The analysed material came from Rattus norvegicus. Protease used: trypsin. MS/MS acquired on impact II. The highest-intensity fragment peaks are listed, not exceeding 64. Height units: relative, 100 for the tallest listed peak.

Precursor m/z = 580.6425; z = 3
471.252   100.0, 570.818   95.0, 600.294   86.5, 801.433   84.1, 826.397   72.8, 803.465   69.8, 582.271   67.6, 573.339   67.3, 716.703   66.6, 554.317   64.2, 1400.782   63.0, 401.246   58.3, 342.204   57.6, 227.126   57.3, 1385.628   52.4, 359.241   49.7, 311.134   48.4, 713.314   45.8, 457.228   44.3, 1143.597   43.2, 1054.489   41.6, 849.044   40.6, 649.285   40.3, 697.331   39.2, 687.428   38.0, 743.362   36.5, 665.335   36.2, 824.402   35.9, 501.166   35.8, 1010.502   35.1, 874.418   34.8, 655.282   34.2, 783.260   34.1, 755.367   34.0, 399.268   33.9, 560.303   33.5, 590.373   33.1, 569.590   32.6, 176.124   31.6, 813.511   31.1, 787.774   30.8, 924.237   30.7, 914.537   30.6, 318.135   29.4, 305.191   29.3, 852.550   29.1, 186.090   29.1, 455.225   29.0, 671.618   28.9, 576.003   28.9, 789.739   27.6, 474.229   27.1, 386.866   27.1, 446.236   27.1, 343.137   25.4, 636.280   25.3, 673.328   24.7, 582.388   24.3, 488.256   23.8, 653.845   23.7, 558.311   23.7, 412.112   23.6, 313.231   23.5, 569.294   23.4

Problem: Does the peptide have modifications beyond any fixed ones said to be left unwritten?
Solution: The answer is no.

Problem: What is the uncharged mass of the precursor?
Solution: In daltons, 1738.906, from (m/z − 1.00728) × 3.

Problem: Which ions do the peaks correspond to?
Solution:
342.204: b3
359.241: y3
457.228: int. IDLD
471.252: b4
570.818: y10(2+)
573.339: y5
582.271: b5-18
600.294: b5
697.331: b6
801.433: y7
826.397: b7
914.537: y8
1054.489: b9

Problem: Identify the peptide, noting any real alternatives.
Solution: DILEEPEIDLDVALR, firm, 99%

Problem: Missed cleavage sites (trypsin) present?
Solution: Missed sites: 0.

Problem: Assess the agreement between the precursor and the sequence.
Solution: By calculation the m/z is 580.6402, which means an error of +3.9 ppm.